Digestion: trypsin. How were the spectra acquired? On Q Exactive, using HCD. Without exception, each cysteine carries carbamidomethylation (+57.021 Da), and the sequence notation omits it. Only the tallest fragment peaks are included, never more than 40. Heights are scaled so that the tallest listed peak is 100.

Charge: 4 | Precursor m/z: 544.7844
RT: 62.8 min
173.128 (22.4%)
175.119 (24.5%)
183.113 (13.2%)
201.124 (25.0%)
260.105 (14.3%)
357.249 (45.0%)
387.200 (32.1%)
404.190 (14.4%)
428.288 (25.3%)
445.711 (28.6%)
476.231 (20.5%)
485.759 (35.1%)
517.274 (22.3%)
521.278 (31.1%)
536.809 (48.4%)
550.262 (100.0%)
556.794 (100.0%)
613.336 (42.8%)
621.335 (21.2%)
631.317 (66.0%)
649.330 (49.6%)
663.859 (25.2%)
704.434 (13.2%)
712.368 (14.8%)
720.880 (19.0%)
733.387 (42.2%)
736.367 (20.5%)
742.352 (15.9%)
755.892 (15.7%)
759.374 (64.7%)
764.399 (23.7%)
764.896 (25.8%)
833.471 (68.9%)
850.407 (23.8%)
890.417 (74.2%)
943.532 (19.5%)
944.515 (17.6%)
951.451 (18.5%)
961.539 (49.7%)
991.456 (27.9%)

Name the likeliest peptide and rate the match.
- RTEYVSNTIAAHDNTSLKR - confident, 99%

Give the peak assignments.
173.128 → int(SL-CO)
175.119 → y1
183.113 → int(SL-H2O)
201.124 → int(SL)
387.200 → b3
476.231 → b8 2+
485.759 → y8 2+
521.278 → y9 2+
550.262 → b4
556.794 → y10 2+
613.336 → y11 2+
621.335 → a5
631.317 → b5-H2O
649.330 → b5
663.859 → y12 2+
712.368 → y13-NH3 2+
720.880 → y13 2+
736.367 → b6
755.892 → y14-NH3 2+
764.399 → y14 2+
764.896 → y14 2+ iso1
850.407 → b7
951.451 → b8
Likely interfering peptide: KQEYIAPIK [z=2] - y3 357.249, y4 428.288, y6 704.434, b6 733.387, y7 833.471, y8 961.539